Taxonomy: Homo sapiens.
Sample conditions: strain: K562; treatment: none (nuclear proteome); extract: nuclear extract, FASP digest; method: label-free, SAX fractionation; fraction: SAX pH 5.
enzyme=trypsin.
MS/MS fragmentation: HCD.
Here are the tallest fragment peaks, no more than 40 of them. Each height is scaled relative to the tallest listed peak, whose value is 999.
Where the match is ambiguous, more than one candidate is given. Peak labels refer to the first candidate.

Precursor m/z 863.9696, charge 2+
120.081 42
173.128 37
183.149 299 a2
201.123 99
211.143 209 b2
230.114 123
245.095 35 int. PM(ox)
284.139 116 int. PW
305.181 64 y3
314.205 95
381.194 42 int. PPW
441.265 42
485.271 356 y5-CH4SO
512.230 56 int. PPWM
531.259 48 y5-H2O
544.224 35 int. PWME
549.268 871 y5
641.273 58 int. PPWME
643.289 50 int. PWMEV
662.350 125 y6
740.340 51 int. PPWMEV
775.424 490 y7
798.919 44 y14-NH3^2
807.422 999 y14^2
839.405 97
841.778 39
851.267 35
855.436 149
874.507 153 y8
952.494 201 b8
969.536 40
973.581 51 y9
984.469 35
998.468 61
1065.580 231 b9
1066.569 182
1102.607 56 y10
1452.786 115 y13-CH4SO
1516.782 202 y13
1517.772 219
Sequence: IPPWMEVVLIPM(ox)TGK
Reliability: confident, 99%
Molecular formula: C81H131N17O20S2
Monoisotopic mass: 1725.9198 Da
Matched intensity: 79%
From protein: DNA-directed RNA polymerase I subunit RPA2 (POLR1B, Q9H9Y6)
Species: Homo sapiens
Precursor neutral mass: 1725.925 Da